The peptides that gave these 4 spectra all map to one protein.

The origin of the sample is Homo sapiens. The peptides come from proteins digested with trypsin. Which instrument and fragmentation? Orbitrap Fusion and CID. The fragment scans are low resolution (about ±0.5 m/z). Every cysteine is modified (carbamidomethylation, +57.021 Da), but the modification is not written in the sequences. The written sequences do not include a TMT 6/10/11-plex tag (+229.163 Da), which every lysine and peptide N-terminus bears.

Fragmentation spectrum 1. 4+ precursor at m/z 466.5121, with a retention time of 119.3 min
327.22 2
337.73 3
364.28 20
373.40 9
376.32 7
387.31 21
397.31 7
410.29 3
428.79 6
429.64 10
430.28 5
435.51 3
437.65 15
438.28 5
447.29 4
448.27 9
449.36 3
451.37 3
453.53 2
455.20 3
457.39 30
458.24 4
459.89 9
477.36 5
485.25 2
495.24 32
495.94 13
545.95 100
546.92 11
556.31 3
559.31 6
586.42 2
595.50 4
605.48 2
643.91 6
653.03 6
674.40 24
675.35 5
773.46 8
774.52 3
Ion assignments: 376.32: y1+ +K, 459.89: y5++, 495.24: y6++ +A, 545.95: y7++ +T, 364.28: y7+++, 595.50: y8++ +V, 653.03: y9++ +D, 430.28: b2+ +SL, 559.31: b3+ +E, 674.40: b4+ +D, 773.46: b5+ +V, 387.31: b5++, 437.65: b6++ +T, 675.35: b4+ M+1, 774.52: b5+ M+1
Leading candidate: SLEDVTAEYIHK
Probability correct: 0.99
Lower-ranked matches: none

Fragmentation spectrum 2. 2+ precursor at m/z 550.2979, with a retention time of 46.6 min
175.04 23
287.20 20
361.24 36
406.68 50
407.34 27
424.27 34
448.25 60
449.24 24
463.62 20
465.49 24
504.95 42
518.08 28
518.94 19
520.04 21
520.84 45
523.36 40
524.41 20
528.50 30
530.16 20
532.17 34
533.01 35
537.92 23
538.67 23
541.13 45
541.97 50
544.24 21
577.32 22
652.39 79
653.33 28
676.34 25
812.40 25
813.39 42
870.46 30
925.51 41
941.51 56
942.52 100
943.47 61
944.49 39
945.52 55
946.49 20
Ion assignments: 175.04: y1+ +R, 448.25: y3+ +CL, 577.32: y4+ +E, 676.34: y5+ +V, 813.39: y6+ +H, 287.20: b1+ +G, 424.27: b2+ +H, 523.36: b3+ +V, 652.39: b4+ +E, 812.40: b5+ +C, 925.51: b6+ +L, 541.13: precursor-H2O++, 449.24: y3+ M+1, 653.33: b4+ M+1
Leading candidate: GHVECLR
Probability correct: 0.99
Lower-ranked matches: none

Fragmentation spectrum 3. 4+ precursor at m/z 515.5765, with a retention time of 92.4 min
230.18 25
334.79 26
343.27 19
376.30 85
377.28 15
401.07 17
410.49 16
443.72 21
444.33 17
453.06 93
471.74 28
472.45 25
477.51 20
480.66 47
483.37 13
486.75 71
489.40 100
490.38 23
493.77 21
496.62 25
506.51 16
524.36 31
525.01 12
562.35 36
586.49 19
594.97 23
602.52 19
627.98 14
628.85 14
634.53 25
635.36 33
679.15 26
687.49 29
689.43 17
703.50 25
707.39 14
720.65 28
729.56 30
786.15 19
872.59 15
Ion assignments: 376.30: y1+ +K, 489.40: y2+ +L, 602.52: y3+ +L, 703.50: y4+ +T, 872.59: b3+ +REK, 410.49: b6+++ +ENI, 679.15: b7++ +Q, 453.06: b7+++, 729.56: b8++ +T, 486.75: b8+++, 786.15: b9++ +L, 524.36: b9+++, 562.35: b10+++ +L, 720.65: b8-H2O++, 377.28: y1+ M+1, 490.38: y2+ M+1
Leading candidate: REKENIQTLLK
Probability correct: 0.99
Lower-ranked matches: none

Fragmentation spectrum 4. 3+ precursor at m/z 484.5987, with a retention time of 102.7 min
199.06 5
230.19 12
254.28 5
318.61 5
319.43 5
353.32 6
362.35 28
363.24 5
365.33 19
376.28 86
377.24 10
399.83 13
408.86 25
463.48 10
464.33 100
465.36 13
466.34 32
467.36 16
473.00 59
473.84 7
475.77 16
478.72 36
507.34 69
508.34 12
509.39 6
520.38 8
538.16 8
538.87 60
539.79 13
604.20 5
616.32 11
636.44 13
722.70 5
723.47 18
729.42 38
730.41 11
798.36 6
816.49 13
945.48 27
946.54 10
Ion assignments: 376.28: y1+ +K, 507.34: y2+ +M, 254.28: y2++, 636.44: y3+ +E, 318.61: y3++, 723.47: y4+ +S, 362.35: y4++, 616.32: b4+, 729.42: b5+ +L, 365.33: b5++, 816.49: b6+ +S, 408.86: b6++, 945.48: b7+ +E, 473.00: b7++, 538.87: b8++ +M, 353.32: y4-H2O++, 798.36: b6-H2O+, 399.83: b6-H2O++, 464.33: b7-H2O++, 478.72: precursor-H2O+++, 377.24: y1+ M+1, 508.34: y2+ M+1, 730.41: b5+ M+1, 946.54: b7+ M+1
Leading candidate: AEDALSEMK
Probability correct: 0.99
Lower-ranked matches: none

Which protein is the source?
Ankycorbin (RAI14, Q9P0K7).

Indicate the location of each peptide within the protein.
GHVECLR (64-70), SLEDVTAEYIHK (667-678), AEDALSEMK (695-703), REKENIQTLLK (833-843).

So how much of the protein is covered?
Covered residues: 39/980 (4%).